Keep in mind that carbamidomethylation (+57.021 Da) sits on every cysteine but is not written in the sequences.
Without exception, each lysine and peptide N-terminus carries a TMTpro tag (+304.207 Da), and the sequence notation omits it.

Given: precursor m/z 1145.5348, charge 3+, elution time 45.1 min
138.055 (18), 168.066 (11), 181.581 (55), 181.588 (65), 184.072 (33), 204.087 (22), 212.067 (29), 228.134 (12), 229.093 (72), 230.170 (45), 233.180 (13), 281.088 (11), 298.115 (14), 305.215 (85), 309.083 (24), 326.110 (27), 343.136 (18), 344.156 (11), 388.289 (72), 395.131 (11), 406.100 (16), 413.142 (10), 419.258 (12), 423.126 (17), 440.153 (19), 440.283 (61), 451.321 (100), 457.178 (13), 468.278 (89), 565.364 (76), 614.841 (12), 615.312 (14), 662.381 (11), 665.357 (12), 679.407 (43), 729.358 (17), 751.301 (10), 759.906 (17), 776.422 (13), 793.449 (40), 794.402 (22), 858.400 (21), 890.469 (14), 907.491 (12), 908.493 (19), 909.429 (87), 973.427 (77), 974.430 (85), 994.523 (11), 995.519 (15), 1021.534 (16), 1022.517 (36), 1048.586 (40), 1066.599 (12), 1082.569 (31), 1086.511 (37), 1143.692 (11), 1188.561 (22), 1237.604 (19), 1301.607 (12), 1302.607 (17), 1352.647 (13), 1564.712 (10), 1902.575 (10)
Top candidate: YM[+15.9949]NEDITNNNNNINNNSNNNNNNK
Confidence: 99%
Other possibilities: none close
PTMs: oxidation on M2; Precursor error: +0.8 ppm; Matched intensity: 55%; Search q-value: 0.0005; Species: Plasmodium falciparum; Observed mass: 3433.583 Da; Residues whose order the peaks leave open: T7-N8, N9-N18
Assigned peaks: [(451.32, "y1"), (565.36, "y2"), (679.41, "y3"), (793.45, "y4"), (907.49, "y5"), (1021.53, "y6"), (468.28, "b1"), (615.31, "b2"), (729.36, "b3"), (858.40, "b4"), (973.43, "b5"), (1086.51, "b6"), (1301.61, "b8"), (662.38, "y3-NH3"), (776.42, "y4-NH3"), (890.47, "y5-NH3"), (665.36, "b3-CH4SO"), (794.40, "b4-CH4SO"), (909.43, "b5-CH4SO"), (1022.52, "b6-CH4SO"), (1237.60, "b8-CH4SO"), (440.28, "a1"), (343.14, "int. NNN"), (457.18, "int. NNNN"), (305.22, "tag ion"), (974.43, "b5 iso1"), (1302.61, "b8 iso1")]

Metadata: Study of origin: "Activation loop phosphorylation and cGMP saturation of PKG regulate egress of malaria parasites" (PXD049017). Sample source (organism): Plasmodium falciparum 3D7. Recorded for this sample: strain: 3D7; material: schizonts; treatment: compound 2 for 2 h then washout for 15 min; extract: phosphopeptides (SMOAC TiO2 and Fe-NTA), high pH reversed-phase fraction; tmt mix: PKG-GFP control, pkg T695A and pkg T695E lines (rapamycin treated), 3 biological x 2 technical replicates; fraction: 4. Protease used: trypsin. Fragment spectra were generated by HCD and measured on Orbitrap Eclipse.